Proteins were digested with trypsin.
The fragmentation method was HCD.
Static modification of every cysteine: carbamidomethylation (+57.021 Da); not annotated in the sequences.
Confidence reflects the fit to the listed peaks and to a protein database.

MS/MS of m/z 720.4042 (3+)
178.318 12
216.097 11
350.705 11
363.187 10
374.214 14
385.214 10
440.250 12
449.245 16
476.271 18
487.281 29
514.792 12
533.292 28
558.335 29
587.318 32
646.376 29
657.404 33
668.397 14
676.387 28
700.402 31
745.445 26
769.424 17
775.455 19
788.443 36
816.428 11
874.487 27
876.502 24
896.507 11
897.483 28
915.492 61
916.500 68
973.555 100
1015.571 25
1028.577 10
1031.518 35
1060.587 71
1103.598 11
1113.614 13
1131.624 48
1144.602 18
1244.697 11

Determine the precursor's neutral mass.
With 1.00728 as the proton mass, (m/z − 1.00728) × 3 = 2158.191 Da.

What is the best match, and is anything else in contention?
TPAVAFLSQLASPTVSILSEK
Certainty: 98%

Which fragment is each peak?
216.10: int. SQ, 363.19: y3, 440.25: b5, 476.27: y4, 487.28: y9++, 587.32: b6, 676.39: y6, 700.40: b7, 769.42: b8-H2O, 775.46: y7, 876.50: y8, 897.48: b9-H2O, 915.49: b9, 916.50: b9 isotope, 973.56: y9, 1028.58: b10, 1060.59: y10, 1113.61: y11-H2O, 1131.62: y11, 1244.70: y12

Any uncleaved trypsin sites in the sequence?
Zero.

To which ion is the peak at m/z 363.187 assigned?
m/z 363.187 is labelled y3, which refers to the last 3 residues (SEK), charge 1+.

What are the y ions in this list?
y3, y4, y6, y7, y8, y9, y10, y11 and y12.

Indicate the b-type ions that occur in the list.
b5, b6, b7, b9 and b10.